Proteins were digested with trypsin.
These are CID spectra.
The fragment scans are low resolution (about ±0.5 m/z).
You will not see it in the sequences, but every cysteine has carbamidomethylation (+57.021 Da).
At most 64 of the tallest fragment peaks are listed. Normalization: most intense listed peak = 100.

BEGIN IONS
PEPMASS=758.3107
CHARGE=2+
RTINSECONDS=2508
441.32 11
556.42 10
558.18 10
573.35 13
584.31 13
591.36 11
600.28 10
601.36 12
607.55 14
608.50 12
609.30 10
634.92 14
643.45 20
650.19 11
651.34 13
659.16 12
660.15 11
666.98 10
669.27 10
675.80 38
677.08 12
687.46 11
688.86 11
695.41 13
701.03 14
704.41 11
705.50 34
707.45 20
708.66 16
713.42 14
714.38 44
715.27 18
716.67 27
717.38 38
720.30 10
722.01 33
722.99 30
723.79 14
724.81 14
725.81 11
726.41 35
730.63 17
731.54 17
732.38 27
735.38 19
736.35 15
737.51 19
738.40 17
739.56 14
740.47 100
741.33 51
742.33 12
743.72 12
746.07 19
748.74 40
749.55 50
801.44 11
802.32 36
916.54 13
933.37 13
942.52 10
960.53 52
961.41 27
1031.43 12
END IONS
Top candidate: VVEKEESDDDM[+15.9949]GF
Estimated confidence: very high
Other possibilities: none
PTMs: oxidation on M11; Chemical formula: C62H94N14O28S; Theoretical neutral mass: 1514.6083 Da; Mass error: -0.9 ppm; Matched intensity: 16%; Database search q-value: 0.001; Precursor neutral mass: 1514.607 Da; Termini: one end was not made by the enzyme; Order taken from the database: V1-E6, D10-G12
Fragment matches:
600.28: y5
802.32: y7
714.38: b6
801.44: b7
916.54: b8
1031.43: b9
675.80: b12^2+
749.55: precursor-18^2+